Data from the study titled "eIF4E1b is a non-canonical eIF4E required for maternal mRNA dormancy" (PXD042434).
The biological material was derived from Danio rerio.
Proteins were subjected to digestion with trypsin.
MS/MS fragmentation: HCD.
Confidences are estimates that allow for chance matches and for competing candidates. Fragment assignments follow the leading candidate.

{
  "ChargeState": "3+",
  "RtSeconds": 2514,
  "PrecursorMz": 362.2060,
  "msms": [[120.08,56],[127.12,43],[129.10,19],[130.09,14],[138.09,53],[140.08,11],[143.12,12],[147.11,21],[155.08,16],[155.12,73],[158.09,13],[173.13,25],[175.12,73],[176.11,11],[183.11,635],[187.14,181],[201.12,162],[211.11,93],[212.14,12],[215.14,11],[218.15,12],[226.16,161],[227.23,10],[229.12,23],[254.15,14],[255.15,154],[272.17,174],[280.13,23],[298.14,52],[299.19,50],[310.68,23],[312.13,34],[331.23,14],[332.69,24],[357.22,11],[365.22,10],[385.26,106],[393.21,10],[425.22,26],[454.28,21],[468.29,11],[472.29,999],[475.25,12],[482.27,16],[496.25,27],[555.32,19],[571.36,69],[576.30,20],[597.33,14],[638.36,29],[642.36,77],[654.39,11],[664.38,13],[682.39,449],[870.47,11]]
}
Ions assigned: 147.11: y1+ +K; 218.15: y2+ +A; 331.23: y3+ +L; 468.29: y4+ +H; 555.32: y5+ +S; 642.36: y6+ +S; 870.47: y8+ +DL; 215.14: b2+ +TL; 129.10: y1-H2O+; 130.09: y1-NH3+; 201.12: y2-NH3+; 187.14: a2+
Leading candidate: TLDLSSHLAK
Probability correct: 90%
PTMs: none | Molecular formula: C47H81N13O16 | Mass error: +3.4 ppm | Bonds covered: 7 of 9 | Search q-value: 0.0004 | Measured neutral mass: 1083.596 Da | Stretches of unproven order: T1-L2, D3-L4